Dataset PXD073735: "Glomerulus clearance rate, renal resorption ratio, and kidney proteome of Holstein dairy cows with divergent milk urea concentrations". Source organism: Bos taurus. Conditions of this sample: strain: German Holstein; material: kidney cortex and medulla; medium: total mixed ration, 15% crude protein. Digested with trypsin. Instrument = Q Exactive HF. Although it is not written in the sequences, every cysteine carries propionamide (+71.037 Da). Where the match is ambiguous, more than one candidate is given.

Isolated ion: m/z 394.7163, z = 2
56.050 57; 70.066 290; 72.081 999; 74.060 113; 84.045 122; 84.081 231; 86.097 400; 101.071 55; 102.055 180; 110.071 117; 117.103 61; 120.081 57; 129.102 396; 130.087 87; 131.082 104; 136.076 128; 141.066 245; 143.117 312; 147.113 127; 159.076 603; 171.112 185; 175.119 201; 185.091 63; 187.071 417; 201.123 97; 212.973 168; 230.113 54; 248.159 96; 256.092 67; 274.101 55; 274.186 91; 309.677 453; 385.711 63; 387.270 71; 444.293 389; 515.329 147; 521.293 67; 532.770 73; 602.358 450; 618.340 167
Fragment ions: 72.081: immonium V, 84.045: immonium E-H2O, 86.097: immonium L/I, 102.055: immonium E, 143.117: GL-CO internal, 159.076: a2, 171.112: GL internal, 175.119: y1, 187.071: b2, 256.092: b3-H2O, 274.101: b3, 274.186: y2, 385.711: precursor-H2O++, 387.270: y3, 444.293: y4, 515.329: y5, 602.358: y6
Call: GESAGLVR
Confidence in the match: almost certain
Modifications: none; Precursor error: -1.0 ppm; Intensity explained: 59%; Bonds covered: 6 of 7; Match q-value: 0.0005; Species: Bos taurus; Residues whose order the peaks leave open: G1-E2